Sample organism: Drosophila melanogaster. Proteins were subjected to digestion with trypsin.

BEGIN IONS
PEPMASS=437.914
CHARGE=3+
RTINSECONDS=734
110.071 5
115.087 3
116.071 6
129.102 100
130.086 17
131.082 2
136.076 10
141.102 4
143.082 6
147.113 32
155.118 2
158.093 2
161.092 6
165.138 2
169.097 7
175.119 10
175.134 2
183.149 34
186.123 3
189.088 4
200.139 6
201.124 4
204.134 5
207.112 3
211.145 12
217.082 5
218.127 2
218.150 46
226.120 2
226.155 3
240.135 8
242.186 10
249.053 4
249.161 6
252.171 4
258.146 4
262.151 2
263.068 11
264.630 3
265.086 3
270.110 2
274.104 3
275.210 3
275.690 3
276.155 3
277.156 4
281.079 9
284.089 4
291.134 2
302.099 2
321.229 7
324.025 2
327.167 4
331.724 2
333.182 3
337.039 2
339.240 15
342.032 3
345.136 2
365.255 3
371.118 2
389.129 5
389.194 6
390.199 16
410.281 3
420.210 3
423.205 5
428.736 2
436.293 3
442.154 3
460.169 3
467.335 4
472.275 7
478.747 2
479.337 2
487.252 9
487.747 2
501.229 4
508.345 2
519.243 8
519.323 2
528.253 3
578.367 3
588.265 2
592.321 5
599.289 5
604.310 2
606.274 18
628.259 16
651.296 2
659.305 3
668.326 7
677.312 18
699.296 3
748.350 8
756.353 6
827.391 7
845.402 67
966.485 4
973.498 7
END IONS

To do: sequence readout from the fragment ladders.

The uncharged mass of the precursor at m/z 437.914 (3+) is 1310.720 Da.

y ions, from the C-terminus, starting at water plus a proton (19.018):
y1 147.113: +128.095 = K
y2 218.150: +71.037 = A
y3 333.182: +115.032 = D
y4 390.199: +57.017 = G
y5 519.243: +129.044 = E
y6 606.274: +87.031 = S
y7 677.312: +71.038 = A
y8 748.350: +71.038 = A
y9 845.402: +97.052 = P
y10 973.498: +128.096 = K
Whole peptide (MH+) minus the last y ion: 338.23 = a stretch that the mass alone does not identify

b ladder as read from the N-terminus, with a proton (1.007) as the base:
b2 226.155: +225.148 = tentatively K + P, order unknown
b3 339.240: +113.085 = L/I
b4 467.335: +128.095 = K

Sequence with mass gaps: {225.148}LKPAASEGDAK. L is written for L/I.

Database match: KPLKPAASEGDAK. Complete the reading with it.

225.148 = KP (calculated 225.148)
Whole peptide: calculated 1310.719 Da, measured 1310.720.

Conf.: 99%
Peaks accounted for:
147.113 → y1
218.150 → y2
333.182 → y3
390.199 → y4
519.243 → y5
606.274 → y6
677.312 → y7
748.350 → y8
845.402 → y9
423.205 → y9++
973.498 → y10
487.252 → y10++
592.321 → y12++
226.155 → b2
339.240 → b3
467.335 → b4
129.102 → y1-H2O
130.086 → y1-NH3
200.139 → y2-H2O
201.124 → y2-NH3
501.229 → y5-H2O
588.265 → y6-H2O
659.305 → y7-H2O
827.391 → y9-H2O
321.229 → b3-H2O
115.087 → int(AA-CO)
141.102 → int(PA-CO)
143.082 → int(AA)
169.097 → int(PA)
183.149 → int(PL-CO)
189.088 → int(SE-CO)
211.145 → int(PL)
217.082 → int(SE)
240.135 → int(PAA)
242.186 → int(LK)
274.104 → int(SEG)
284.089 → int(EGD-H2O)
302.099 → int(EGD)
327.167 → int(PAAS)
389.129 → int(SEGD)
436.293 → int(PLKP)
578.367 → int(PLKPAA)